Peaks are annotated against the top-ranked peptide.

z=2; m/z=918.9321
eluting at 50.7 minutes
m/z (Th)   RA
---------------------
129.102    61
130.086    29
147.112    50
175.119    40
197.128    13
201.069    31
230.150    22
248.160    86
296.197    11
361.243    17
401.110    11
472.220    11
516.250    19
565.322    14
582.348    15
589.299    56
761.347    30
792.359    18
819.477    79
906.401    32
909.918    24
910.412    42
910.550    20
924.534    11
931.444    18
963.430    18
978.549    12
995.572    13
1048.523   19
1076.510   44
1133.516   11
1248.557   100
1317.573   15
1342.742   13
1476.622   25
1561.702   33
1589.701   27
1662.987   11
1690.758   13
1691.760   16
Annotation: y1 = 147.112 | y2 = 248.160 | y3 = 361.243 | y4 = 589.299 | y6 = 761.347 | y8 = 931.444 | b5 = 516.250 | b7 = 792.359 | b8 = 906.401 | b9 = 963.430 | b10 = 1076.510 | b11 = 1133.516 | b12 = 1248.557 | b13 = 1476.622 | b14 = 1589.701 | b15 = 1690.758 | y1-H2O = 129.102 | y1-NH3 = 130.086 | y2-H2O = 230.150 | a14 = 1561.702 | parent-H2O(2+) = 909.918 | parent-NH3(2+) = 910.412 | GDC(nem) internal = 401.110 | b15 iso1 = 1691.760
Matches: {"GSSQREFNGLGDC(nem)LTK": "confident, 99%"}
Modifications: N-ethylmaleimide on C13; Elemental formula: C76H121N23O28S; Theoretical neutral mass: 1835.8472 Da; Mass error: +1.3 ppm; Bond coverage: 10 of 15; Precursor neutral mass: 1835.850 Da

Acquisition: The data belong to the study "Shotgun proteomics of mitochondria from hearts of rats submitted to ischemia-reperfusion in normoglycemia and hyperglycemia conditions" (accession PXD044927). The sample was taken from Rattus norvegicus. Conditions of this sample: material: cardiac mitochondria; treatment: ex vivo ischemia-reperfusion; medium: hyperglycemic Krebs-Henseleit buffer. The peptides result from digestion with trypsin. The mass spectrometer was Q Exactive HF.